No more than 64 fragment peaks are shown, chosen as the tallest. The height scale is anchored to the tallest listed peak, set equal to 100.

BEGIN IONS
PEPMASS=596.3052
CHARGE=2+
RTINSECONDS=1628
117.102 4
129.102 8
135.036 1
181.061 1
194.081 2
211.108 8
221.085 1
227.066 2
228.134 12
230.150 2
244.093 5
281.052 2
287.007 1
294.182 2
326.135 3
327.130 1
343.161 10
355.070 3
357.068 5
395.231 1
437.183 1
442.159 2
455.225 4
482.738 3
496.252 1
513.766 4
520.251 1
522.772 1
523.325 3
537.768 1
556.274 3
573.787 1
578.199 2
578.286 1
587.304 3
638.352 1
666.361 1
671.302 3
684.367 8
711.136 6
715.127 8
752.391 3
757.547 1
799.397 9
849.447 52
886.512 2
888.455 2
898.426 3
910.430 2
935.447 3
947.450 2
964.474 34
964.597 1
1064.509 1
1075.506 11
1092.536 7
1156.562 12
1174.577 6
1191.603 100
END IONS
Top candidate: VQDPNDKTKF (confidence 99%)
Molecular formula: C52H82N14O18; Theoretical neutral mass: 1190.5932 Da; Precursor error: +2.3 ppm; Bonds covered: 9 of 9; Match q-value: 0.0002; Taxon: Homo sapiens; Stretches of unproven order: none
Fragment matches: 211.108 = b2-NH3+, 228.134 = b2+, 230.150 = internal KT, 244.093 = internal QD, 294.182 = y2+, 326.135 = b3-NH3+, 327.130 = internal DPN, 343.161 = b3+, 395.231 = y3+, 442.159 = internal DPND, 455.225 = internal PNDK, 482.738 = y8++, 513.766 = b9++, 523.325 = y4+, 537.768 = y9-H2O++, 556.274 = internal PNDKT, 587.304 = prec-H2O++, 638.352 = y5+, 684.367 = internal PNDKTK, 752.391 = y6+, 849.447 = y7+, 898.426 = b8+, 947.450 = y8-NH3+, 964.474 = y8+, 1075.506 = y9-NH3+, 1092.536 = y9+, 1191.603 = prec+

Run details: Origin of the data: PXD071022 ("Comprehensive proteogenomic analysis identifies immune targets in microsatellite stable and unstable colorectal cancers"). Origin (species): Homo sapiens. Experimental condition: material: primary tumor tissue (colon); clinical group: gastrointestinal stromal tumor; extract: HLA class I peptides (W6/32 immunoprecipitation). Measurement was carried out with no protease digestion. Measured on Orbitrap Ascend.